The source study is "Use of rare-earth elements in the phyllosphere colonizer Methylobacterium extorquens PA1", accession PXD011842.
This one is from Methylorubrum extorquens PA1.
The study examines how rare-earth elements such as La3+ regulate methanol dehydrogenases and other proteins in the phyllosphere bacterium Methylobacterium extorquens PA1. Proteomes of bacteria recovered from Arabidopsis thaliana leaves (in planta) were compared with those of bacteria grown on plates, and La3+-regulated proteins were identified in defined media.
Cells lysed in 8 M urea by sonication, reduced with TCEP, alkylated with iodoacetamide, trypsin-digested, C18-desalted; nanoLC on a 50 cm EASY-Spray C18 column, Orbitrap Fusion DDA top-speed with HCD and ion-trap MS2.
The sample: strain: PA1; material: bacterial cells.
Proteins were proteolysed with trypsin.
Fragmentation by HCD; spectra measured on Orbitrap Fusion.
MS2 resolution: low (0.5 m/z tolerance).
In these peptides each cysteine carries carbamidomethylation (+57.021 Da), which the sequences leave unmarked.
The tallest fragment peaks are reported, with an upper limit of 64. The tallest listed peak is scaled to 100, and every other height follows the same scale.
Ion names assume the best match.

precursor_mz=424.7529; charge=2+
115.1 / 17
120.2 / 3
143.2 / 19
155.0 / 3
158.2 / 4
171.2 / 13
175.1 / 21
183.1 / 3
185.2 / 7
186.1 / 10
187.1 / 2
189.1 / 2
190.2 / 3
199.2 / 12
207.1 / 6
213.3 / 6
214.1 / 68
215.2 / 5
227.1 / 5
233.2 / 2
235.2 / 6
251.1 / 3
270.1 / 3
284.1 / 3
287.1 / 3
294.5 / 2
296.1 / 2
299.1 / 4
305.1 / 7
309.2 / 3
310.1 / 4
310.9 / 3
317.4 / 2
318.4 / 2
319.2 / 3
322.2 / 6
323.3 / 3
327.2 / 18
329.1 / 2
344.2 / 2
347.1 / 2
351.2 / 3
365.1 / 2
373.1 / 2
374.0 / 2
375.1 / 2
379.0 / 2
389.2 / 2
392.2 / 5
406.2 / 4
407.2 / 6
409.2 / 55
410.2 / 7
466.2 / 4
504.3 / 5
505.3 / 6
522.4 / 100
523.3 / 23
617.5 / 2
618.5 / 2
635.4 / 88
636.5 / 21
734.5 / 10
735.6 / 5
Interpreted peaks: {"175.1": "y1", "322.2": "y2", "409.2": "y3", "522.4": "y4", "213.3": "b2", "327.2": "b3", "158.2": "y1-NH3", "504.3": "y4-H2O", "505.3": "y4-NH3", "309.2": "b3-H2O", "310.1": "b3-NH3", "185.2": "a2", "120.2": "immonium F", "410.2": "y3 iso1", "523.3": "y4 iso1"}
Interpretation: VINLSFR
How sure: secure
Runners-up: none
Modifications: none; Precursor error: -0.4 ppm; From protein: Uncharacterized protein (KEC54_20000, A0AAX3WCE9); Protein's organism: Methylorubrum extorquens; Observed mass: 847.491 Da